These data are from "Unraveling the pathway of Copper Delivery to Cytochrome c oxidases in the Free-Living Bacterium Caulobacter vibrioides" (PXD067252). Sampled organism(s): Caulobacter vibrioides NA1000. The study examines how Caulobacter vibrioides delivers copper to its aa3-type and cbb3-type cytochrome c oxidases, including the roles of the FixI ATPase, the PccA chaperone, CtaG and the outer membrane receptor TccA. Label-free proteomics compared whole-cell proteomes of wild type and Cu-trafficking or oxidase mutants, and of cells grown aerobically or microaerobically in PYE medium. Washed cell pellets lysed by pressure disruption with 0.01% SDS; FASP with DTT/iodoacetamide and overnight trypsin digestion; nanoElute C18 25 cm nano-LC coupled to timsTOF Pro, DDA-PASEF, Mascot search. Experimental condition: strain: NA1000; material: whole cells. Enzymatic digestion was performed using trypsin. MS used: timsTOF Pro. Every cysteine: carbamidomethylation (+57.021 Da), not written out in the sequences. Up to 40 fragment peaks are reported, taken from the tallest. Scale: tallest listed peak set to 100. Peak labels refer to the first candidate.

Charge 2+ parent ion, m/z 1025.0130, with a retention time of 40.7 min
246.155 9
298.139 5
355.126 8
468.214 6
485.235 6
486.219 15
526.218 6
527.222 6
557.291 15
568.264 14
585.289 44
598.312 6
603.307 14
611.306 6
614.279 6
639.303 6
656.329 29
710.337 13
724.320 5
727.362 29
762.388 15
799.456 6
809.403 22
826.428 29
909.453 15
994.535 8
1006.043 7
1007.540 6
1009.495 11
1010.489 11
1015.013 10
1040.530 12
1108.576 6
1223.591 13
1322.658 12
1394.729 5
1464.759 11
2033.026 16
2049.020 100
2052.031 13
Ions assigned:
  246.155 y2
  468.214 b4-H2O
  486.219 b4
  557.291 a5
  568.264 b5-NH3
  585.289 b5
  603.307 y5
  639.303 b6-NH3
  656.329 b6
  710.337 b7-NH3
  727.362 b7
  809.403 b8-NH3
  826.428 b8
  1009.495 y9
  1040.530 b10
  1108.576 y10
  1223.591 y11
  1322.658 y12
  1464.759 y14
  2049.020 precursor
Leading candidate: LEENVAAVDVTFSADELAR [very high, 99%]
Intensity explained: 71%; Bond coverage: 9 of 18; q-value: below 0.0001; Source protein: Aldo/keto reductase family protein (CCNA_03097, A0A0H3CCD3); Protein positions: 290-308; Protein's organism: Caulobacter vibrioides; Stretches of unproven order: L1-N4, T11-A14, D15-L17, A18-R19